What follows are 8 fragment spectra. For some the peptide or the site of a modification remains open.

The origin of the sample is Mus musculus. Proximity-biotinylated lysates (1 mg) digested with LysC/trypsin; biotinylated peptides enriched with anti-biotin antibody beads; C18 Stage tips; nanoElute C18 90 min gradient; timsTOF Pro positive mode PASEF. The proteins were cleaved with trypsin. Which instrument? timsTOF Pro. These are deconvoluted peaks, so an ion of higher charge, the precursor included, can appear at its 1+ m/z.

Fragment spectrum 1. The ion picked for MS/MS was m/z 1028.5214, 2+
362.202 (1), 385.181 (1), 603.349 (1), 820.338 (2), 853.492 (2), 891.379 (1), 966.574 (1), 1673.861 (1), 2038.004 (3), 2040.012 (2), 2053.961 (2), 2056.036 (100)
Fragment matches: 362.202: y3 | 603.349: y5 | 853.492: y7 | 966.574: y8 | 385.181: b5 | 820.338: b8 | 891.379: b9 | 2056.036: parent
Suggested sequence: AAGNAFC[Carbamidomethyl]QAAQLHLQLQSK (90%)
Mods: carbamidomethylation on C7
Calculated mass: 2055.0320 Da
Source protein: Alpha-soluble NSF attachment protein (Napa, Q9DB05)
Location: 60-78
Neutral mass: 2055.028 Da
Cleavage: one end was not made by the enzyme

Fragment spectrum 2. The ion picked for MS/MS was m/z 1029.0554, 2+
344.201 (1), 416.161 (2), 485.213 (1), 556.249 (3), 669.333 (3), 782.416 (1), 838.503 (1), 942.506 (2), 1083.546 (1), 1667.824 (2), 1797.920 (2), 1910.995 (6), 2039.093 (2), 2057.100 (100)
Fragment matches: 838.503: y8 | 485.213: b4 | 556.249: b5 | 669.333: b6 | 782.416: b7 | 1797.920: b16 | 1910.995: b17 | 2057.100: parent
Suggested sequence: PSHYALLHYHHGAVTLLK (90%)
Mods: none
Calculated mass: 2056.1007 Da
Source protein: ER membrane protein complex subunit 1 (Emc1, Q8C7X2)
Location: 298-315
Neutral mass: 2056.096 Da
Cleavage: one end was not made by the enzyme

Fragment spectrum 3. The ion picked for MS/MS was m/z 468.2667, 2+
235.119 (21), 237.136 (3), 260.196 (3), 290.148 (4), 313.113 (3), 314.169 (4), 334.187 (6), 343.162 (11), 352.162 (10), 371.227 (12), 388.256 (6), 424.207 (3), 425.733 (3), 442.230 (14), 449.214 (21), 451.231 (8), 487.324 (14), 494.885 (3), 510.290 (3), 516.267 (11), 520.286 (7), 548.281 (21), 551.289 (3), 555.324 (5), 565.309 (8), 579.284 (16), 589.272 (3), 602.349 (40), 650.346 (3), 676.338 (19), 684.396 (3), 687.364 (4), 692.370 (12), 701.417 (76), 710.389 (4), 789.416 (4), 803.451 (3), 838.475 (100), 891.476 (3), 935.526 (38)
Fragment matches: 260.196: y2 | 388.256: y3 | 487.324: y4 | 602.349: y5 | 701.417: y6 | 838.475: y7 | 235.119: b2 | 334.187: b3 | 449.214: b4 | 548.281: b5 | 676.338: b6 | 789.416: b7 | 371.227: y3-NH3 | 684.396: y6-NH3 | 520.286: a5 | 935.526: parent | 314.169: int VDV | 343.162: int DVQ | 352.162: int HVD | 442.230: int VDVQ | 451.231: int HVDV
Suggested sequence: PHVDVQLK (99%)
Mods: none
Calculated mass: 934.5236 Da
Source protein: Isocitrate dehydrogenase [NADP], mitochondrial (Idh2, P54071)
Location: 73-80
Neutral mass: 934.519 Da
Cleavage: one end was not made by the enzyme

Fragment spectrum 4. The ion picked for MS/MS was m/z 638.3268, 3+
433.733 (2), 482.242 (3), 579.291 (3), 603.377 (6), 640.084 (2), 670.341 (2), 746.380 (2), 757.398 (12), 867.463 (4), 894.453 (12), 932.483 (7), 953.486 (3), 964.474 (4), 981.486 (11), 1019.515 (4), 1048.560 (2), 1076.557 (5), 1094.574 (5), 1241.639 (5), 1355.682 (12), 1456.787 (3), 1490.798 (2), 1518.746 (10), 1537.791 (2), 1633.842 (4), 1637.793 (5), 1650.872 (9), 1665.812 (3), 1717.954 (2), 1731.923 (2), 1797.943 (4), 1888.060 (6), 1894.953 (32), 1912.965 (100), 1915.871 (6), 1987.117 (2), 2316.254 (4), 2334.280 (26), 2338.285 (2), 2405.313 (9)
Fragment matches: 932.483: y7 | 1019.515: y8 | 1537.791: y12 | 1650.872: y13 | 1797.943: y14 | 757.398: b6 | 894.453: b7 | 981.486: b8 | 1094.574: b9 | 1241.639: b10 | 1355.682: b11 | 1518.746: b12 | 1665.812: b13 | 1633.842: y13-NH3 | 482.242: b8-H2O^2 | 1076.557: b9-H2O | 1912.965: parent
Suggested sequence: DFLRPQHSLFNYFTK (99%)
Mods: none
Calculated mass: 1911.9632 Da
Neutral mass: 1911.959 Da
Cleavage: one end was not made by the enzyme

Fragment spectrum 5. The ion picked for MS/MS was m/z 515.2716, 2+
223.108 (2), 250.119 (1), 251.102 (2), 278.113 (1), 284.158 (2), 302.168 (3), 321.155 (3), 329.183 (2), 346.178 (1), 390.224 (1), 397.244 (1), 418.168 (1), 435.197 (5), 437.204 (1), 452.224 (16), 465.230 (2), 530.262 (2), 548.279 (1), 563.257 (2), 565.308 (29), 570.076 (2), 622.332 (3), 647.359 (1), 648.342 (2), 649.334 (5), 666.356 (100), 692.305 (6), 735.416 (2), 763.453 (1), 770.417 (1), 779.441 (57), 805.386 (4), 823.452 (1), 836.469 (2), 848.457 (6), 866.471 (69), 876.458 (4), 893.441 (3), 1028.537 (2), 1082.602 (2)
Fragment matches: 452.224: y3 | 565.308: y4 | 666.356: y5 | 779.441: y6 | 390.224: y6^2 | 866.471: y7 | 251.102: b2 | 465.230: b4 | 321.155: y2-NH3 | 435.197: y3-NH3 | 548.279: y4-NH3 | 648.342: y5-H2O | 649.334: y5-NH3 | 848.457: y7-H2O | 346.178: b3-H2O | 223.108: a2 | 250.119: int NY-CO | 278.113: int NY | 284.158: int SIT-H2O | 302.168: int SIT | 329.183: int TIN
Suggested sequence: YSITINYR (99%)
Mods: none
Calculated mass: 1028.5291 Da
Source protein: 26S proteasome non-ATPase regulatory subunit 14 (Psmd14, O35593)
Location: 201-208
Neutral mass: 1028.529 Da
Cleavage: one end was not made by the enzyme

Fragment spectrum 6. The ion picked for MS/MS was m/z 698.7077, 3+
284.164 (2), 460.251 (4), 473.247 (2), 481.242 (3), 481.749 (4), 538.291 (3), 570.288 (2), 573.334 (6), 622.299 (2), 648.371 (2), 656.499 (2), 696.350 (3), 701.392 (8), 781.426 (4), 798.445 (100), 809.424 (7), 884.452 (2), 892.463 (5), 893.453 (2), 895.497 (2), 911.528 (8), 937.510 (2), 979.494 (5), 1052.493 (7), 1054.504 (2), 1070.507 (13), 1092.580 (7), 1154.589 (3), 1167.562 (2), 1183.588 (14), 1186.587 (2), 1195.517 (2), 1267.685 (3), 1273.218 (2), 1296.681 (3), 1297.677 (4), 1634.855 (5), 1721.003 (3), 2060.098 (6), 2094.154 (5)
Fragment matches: 460.251: y4 | 573.334: y5 | 701.392: y6 | 798.445: y7 | 911.528: y8 | 696.350: b6 | 809.424: b7 | 1070.507: b9 | 1183.588: b10 | 1296.681: b11 | 1634.855: b14 | 781.426: y7-NH3 | 1267.685: y11-H2O | 892.463: b8-H2O | 893.453: b8-NH3 | 1052.493: b9-H2O | 1297.677: b11 13C
Suggested sequence: NFHPSILTC[Carbamidomethyl]LLPQLTSPR (90%)
Mods: carbamidomethylation on C9
Calculated mass: 2093.1092 Da
Source protein: Cullin-associated NEDD8-dissociated protein 1 (Cand1, Q6ZQ38)
Location: 171-188
Neutral mass: 2093.101 Da
Cleavage: one end was not made by the enzyme

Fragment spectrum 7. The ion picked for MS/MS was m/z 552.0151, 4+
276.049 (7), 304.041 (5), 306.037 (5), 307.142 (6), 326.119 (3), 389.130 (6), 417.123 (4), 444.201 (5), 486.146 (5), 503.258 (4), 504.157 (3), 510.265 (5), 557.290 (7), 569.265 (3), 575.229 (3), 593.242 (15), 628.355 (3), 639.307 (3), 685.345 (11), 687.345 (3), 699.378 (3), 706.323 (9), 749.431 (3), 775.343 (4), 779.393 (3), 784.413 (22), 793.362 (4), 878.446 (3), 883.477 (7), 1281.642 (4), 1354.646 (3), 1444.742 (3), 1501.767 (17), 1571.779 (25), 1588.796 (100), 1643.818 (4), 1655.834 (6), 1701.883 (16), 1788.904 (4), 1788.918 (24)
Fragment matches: 307.142: y2 | 444.201: y3 | 557.290: y4 | 685.345: y5 | 784.413: y6 | 883.477: y7 | 1444.742: y12 | 1501.767: y13 | 1588.796: y14 | 1701.883: y15 | 1788.918: y16 | 304.041: b2 | 417.123: b3 | 504.157: b4 | 1571.779: y14-NH3 | 486.146: b4-H2O | 276.049: a2 | 389.130: a3
Suggested sequence: C[Pyro-carbamidomethyl]C[Carbamidomethyl]ISLSGSHSHLVVQLHC[Carbamidomethyl]K (90%)
Mods: cyclised carbamidomethylation on C1, carbamidomethylation on C2 and carbamidomethylation on C18
Calculated mass: 2204.0289 Da
Source protein: Cell cycle checkpoint control protein RAD9A (Rad9a, Q9Z0F6)
Location: 97-115
Neutral mass: 2204.031 Da

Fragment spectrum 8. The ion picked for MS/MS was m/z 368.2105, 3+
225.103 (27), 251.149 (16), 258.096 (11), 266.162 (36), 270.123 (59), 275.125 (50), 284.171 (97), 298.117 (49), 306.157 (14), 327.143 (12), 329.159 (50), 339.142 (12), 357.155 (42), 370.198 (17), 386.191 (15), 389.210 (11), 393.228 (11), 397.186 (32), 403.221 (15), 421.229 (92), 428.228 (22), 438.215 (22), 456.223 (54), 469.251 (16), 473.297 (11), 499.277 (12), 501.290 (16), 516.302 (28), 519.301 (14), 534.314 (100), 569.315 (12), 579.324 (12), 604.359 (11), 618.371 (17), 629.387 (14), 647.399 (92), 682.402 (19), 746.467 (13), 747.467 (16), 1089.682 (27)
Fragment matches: 284.171: y2 | 421.229: y3 | 534.314: y4 | 647.399: y5 | 746.467: y6 | 357.155: b3 | 456.223: b4 | 569.315: b5 | 682.402: b6 | 266.162: y2-H2O | 403.221: y3-H2O | 516.302: y4-H2O | 339.142: b3-H2O | 438.215: b4-H2O | 329.159: a3 | 428.228: a4 | 251.149: int LH | 270.123: int T[Dehydrated]W | 275.125: int HH | 501.290: int ILHH
Suggested sequence: ST[Dehydrated]WVILHHK (55%); alternatively S[Dehydrated]TWVILHHK (35%)
Source protein: Cytochrome b5 (Cyb5a, P56395)
Location: 25-33
Neutral mass: 1101.610 Da